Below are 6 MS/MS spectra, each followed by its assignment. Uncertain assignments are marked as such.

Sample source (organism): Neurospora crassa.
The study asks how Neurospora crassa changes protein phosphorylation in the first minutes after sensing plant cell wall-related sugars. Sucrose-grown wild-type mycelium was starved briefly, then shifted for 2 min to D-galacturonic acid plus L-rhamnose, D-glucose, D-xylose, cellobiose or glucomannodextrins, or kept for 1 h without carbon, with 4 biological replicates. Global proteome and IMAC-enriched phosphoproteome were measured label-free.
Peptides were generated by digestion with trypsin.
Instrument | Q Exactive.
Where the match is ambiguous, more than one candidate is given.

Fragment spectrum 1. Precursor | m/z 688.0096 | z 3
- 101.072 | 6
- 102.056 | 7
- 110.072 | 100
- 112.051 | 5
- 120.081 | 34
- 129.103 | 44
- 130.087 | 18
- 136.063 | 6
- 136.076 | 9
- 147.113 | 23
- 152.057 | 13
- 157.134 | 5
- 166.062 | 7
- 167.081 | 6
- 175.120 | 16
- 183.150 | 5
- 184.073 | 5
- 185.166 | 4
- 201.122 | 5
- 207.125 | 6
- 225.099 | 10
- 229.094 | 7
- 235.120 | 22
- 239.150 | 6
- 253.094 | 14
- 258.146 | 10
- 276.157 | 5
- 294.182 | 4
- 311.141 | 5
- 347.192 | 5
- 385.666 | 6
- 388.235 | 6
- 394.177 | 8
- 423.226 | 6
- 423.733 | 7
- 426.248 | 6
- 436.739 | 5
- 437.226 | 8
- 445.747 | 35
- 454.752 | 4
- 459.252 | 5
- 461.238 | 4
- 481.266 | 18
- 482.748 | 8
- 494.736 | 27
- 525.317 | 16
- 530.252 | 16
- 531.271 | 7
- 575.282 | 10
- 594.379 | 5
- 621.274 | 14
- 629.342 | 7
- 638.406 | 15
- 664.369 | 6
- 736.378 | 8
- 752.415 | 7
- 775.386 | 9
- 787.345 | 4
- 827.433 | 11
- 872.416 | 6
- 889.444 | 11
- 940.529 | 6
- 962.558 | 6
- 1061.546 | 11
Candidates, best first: no confident match

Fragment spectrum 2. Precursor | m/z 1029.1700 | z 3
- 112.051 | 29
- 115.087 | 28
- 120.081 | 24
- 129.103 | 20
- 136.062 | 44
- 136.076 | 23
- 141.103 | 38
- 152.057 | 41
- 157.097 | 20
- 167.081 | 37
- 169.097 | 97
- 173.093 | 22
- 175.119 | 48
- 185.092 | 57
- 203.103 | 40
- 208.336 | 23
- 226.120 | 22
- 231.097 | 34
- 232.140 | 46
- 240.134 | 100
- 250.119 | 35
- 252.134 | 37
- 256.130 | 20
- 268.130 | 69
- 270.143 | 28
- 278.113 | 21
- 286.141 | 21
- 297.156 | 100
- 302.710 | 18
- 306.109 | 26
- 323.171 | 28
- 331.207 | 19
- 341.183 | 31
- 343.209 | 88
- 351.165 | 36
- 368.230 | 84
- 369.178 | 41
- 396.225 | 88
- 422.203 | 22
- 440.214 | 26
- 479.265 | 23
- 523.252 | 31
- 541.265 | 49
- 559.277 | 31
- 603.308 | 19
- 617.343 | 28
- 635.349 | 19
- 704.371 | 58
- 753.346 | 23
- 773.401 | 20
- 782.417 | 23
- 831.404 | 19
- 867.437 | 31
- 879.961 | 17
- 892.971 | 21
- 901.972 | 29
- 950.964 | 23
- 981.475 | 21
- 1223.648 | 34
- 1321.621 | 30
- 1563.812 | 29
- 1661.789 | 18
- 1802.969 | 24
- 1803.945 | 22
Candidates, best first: unidentified

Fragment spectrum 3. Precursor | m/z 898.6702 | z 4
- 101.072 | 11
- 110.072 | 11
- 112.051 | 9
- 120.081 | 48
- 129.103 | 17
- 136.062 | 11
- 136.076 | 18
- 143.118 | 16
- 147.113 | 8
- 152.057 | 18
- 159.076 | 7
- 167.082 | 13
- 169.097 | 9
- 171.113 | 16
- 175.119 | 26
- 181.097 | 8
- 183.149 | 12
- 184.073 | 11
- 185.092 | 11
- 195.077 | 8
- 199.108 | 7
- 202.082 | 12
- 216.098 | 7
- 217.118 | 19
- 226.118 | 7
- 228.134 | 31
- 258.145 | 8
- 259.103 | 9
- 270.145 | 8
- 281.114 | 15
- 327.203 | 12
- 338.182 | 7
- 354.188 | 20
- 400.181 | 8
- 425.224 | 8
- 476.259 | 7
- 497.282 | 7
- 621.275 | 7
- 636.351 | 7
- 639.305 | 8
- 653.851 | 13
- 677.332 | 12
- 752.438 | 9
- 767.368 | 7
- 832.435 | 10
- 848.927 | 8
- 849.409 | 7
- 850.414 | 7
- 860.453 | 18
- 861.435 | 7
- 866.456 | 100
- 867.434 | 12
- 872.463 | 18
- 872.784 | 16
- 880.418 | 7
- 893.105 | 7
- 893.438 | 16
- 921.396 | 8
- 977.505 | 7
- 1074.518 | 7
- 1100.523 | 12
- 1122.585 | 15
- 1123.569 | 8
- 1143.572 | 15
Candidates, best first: {"TGVSQVSLGHPPDWQAQYPSSQPS[Phospho]PLQTAEYR": "80%"}
Labelled peaks:
175.119 y1 +R
338.182 y2 +Y
639.305 y5 +TAE
767.368 y6 +Q
977.505 y8 +PL
621.275 y10(2+) +PS[Phospho]
159.076 b2 +TG
258.145 b3 +V
1143.572 b12-NH3
101.072 imm(Q)
110.072 imm(H)
136.076 imm(Y)

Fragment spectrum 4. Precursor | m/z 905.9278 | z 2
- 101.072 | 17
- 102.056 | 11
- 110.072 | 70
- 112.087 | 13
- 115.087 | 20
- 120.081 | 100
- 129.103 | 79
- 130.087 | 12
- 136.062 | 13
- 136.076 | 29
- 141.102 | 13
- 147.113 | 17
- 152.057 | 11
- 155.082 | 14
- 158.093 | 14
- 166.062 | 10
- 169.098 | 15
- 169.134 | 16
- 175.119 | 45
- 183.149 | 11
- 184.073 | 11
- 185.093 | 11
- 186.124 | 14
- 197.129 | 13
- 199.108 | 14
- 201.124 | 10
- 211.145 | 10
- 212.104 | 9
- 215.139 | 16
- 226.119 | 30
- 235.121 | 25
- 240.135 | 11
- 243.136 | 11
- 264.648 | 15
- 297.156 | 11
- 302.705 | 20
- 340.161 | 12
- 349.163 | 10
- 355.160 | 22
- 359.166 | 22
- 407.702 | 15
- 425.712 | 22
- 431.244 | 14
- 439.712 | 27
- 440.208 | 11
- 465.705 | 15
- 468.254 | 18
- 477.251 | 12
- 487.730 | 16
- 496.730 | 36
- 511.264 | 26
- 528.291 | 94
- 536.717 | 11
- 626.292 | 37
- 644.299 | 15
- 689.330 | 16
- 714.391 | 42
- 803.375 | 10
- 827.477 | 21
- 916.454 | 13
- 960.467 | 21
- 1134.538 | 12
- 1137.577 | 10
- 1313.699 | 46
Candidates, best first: unassigned

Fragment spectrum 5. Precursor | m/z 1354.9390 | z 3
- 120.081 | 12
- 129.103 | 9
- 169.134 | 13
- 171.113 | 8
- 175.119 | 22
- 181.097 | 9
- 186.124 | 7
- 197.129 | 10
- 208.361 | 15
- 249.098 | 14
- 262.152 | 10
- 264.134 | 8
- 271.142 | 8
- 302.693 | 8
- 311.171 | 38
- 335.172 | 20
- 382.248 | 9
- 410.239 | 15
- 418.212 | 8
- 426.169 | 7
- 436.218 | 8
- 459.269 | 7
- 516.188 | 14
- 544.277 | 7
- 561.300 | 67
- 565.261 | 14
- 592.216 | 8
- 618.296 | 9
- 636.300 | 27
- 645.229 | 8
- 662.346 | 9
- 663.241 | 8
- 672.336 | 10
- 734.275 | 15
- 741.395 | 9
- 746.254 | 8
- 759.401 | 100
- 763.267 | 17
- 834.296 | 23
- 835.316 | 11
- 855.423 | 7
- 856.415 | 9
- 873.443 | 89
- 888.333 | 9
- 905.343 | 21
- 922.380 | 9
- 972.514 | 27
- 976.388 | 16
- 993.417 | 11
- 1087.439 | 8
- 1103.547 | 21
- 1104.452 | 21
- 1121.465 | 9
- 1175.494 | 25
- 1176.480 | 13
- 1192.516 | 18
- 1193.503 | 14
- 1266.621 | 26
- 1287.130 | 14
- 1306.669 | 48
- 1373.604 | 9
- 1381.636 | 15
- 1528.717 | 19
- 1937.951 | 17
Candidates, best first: none found

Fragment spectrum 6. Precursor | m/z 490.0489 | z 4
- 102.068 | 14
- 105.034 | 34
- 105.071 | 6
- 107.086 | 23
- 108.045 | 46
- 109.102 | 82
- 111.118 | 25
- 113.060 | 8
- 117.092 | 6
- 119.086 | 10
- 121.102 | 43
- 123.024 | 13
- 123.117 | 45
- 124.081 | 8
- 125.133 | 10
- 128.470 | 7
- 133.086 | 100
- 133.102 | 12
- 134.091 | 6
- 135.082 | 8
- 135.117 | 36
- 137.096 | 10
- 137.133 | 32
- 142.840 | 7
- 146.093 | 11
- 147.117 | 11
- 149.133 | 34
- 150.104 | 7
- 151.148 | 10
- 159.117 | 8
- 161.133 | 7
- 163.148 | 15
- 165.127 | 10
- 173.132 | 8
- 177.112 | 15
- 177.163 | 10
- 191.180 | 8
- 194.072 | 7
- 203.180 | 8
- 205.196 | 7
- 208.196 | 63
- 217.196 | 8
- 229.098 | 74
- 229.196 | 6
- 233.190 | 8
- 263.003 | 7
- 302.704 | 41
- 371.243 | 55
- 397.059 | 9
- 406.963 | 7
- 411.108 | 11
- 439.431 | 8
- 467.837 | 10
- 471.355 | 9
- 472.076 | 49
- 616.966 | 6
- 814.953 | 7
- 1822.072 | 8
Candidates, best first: unassigned